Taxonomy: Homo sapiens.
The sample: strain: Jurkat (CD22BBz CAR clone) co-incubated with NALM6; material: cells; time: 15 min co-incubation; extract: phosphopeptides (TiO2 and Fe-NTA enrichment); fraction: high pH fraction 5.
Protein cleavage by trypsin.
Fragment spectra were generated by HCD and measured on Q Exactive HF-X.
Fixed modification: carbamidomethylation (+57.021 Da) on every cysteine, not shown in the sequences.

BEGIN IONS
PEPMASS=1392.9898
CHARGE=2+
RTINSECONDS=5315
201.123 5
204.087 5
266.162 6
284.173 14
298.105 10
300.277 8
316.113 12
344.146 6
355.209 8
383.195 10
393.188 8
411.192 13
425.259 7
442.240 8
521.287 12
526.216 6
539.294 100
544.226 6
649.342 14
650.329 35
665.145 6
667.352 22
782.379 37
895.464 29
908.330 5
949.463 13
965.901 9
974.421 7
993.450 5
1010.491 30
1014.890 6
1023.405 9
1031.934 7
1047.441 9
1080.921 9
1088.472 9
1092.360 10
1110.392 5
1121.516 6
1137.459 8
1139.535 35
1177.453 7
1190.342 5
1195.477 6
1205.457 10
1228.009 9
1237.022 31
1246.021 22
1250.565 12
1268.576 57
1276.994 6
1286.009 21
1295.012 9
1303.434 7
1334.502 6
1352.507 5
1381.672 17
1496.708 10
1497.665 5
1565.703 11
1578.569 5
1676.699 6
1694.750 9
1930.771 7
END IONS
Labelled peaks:
266.16 → y2-H2O
284.17 → y2
298.11 → b3-H2O
316.11 → b3
344.15 → DID internal
355.21 → y3
393.19 → PSAH internal
411.19 → b4-H2O
442.24 → y4
521.29 → y5-H2O
526.22 → b5-H2O
539.29 → y5
544.23 → b5
649.34 → y6-H2O
650.33 → y6-NH3
667.35 → y6
782.38 → y7
895.46 → y8
1010.49 → y9
1121.52 → y10-H2O
1139.54 → y10
1250.57 → y11-H2O
1268.58 → y11
1381.67 → y12
1565.70 → y14-H3PO4
1694.75 → y15-H3PO4
Putative peptide: EADIDS[Phospho]S[Phospho]DES[Phospho]DIEEDIDQPSAHK
Confidence in the match: high, 95%
PTMs: phosphorylation on S6, phosphorylation on S7 and phosphorylation on S10 | Chemical formula: C102H160N27O58P3 | Calculated mass: 2783.9613 Da | Mass error: +1.3 ppm | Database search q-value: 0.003 | Protein match: Cleavage and polyadenylation specificity factor subunit 2 (CPSF2, Q9P2I0) | Position in protein: 414-436